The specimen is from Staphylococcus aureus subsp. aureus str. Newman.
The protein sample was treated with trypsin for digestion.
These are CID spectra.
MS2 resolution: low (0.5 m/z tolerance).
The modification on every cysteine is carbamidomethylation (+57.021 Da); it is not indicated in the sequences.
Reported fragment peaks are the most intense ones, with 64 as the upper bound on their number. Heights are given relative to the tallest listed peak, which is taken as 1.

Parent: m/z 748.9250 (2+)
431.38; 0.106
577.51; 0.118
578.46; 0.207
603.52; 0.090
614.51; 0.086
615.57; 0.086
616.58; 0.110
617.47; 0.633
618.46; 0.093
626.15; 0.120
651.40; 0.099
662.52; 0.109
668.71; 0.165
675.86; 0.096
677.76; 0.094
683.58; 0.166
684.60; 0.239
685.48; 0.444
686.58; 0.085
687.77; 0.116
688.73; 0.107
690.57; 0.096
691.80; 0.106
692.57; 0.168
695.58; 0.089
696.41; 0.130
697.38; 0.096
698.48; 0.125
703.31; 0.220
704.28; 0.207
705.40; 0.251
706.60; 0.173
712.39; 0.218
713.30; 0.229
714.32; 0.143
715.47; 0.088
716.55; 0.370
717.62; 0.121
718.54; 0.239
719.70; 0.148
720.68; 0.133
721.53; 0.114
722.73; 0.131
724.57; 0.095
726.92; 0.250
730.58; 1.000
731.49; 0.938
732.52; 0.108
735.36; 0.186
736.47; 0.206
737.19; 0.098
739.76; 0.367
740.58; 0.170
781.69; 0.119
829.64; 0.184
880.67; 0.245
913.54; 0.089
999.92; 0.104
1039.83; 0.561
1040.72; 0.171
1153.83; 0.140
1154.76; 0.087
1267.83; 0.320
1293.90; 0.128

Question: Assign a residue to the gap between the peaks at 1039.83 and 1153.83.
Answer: Subtraction gives 114.00, which matches the residue mass of asparagine (N) (114.04).

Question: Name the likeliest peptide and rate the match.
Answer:
- TKNNPILVGEAGVGK [very high, 99%]

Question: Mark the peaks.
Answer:
- 431.38: y5
- 577.51: y12++
- 617.47: y7
- 618.46: y7 isotope
- 651.40: b6-NH3
- 698.48: y8-H2O or y14++
- 716.55: y8
- 717.62: y8 isotope
- 739.76: p-H2O++
- 781.69: b7
- 829.64: y9
- 880.67: b8
- 1039.83: y11
- 1040.72: y11 isotope
- 1153.83: y12
- 1154.76: y12 isotope
- 1267.83: y13
- 1293.90: b13